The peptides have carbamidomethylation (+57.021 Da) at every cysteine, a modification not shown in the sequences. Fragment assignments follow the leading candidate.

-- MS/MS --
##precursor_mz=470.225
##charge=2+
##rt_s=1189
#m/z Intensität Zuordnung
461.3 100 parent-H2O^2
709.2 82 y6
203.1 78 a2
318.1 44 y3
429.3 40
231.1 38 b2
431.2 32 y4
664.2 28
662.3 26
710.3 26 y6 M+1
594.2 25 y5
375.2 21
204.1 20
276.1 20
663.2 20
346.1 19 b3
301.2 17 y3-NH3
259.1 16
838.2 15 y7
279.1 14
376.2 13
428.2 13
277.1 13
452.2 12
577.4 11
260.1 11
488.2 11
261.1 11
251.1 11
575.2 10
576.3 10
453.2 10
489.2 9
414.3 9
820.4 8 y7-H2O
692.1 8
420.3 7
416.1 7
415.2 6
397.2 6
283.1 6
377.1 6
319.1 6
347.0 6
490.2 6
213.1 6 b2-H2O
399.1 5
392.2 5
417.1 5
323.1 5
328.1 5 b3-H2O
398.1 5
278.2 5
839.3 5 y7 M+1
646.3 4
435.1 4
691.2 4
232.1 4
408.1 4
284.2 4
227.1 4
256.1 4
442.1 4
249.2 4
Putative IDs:
  TEDYINGK (almost certain)
PTMs: none
Chemical formula: C40H62N10O16
Theoretical neutral mass: 938.4345 Da
Explained intensity: 50%
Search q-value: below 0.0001
From protein: Phosphate import ATP-binding protein PstB 2 (pstB2, P46341)
Location: 260-267
Taxon: Bacillus subtilis
Residues whose order the peaks leave open: N6-K8

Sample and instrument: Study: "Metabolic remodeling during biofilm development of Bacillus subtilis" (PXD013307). The biological source of the sample is Bacillus subtilis subsp. subtilis NCIB 3610 = ATCC 6051 = DSM 10. The sample: strain: NCIB 3610; material: pellicle biofilm cells; time: 28 h. Proteins were digested with trypsin. MS/MS fragmentation: HCD. The fragment scans are low resolution (about ±0.5 m/z).